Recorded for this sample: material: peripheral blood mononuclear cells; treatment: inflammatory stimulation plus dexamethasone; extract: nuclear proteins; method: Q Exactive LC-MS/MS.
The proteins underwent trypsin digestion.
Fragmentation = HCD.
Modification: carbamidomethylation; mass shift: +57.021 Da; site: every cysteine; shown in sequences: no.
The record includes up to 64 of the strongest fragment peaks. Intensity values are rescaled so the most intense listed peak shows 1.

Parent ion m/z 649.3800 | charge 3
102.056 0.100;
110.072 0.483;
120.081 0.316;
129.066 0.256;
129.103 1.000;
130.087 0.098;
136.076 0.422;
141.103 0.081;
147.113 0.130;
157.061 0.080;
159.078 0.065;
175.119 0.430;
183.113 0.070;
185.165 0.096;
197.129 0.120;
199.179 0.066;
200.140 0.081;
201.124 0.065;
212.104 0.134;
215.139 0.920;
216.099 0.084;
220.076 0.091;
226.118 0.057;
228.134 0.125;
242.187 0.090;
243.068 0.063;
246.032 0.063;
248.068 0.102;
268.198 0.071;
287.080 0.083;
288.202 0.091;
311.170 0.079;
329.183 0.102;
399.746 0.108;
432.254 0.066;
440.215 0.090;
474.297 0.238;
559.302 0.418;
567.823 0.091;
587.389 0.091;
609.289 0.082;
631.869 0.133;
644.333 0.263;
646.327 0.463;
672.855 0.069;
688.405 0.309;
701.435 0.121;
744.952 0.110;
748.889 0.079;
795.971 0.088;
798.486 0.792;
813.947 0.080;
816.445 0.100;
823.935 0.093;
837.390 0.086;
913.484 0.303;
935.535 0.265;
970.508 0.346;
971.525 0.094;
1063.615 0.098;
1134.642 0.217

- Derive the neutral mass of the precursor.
  Neutral mass = 3 × (m/z − 1.00728) = 1945.118 Da.

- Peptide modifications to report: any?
  No, none.

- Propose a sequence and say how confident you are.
  1. EINTILKAQHPNIVTVR | 99%

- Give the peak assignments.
  215.139 a2, 798.486 y7, 110.072 immonium H, 175.119 y1, 559.302 y10-NH3++, 688.405 y12++, 935.535 y8, 474.297 y4, 1134.642 y10, 212.104 internal PN, 631.869 y11++, 228.134 internal IN, 701.435 y6, 744.952 y13++, 399.746 y7++, 329.183 a3, 102.056 a1, 1063.615 y9, 567.823 y10++, 587.389 y5, 242.187 internal LK, 440.215 b4-H2O, 216.099 internal NT, 200.140 internal KA, 183.113 internal VT-H2O, 201.124 internal VT

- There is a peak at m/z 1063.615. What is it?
  m/z 1063.615 = y9; the last 9 residues (QHPNIVTVR), charge 1+.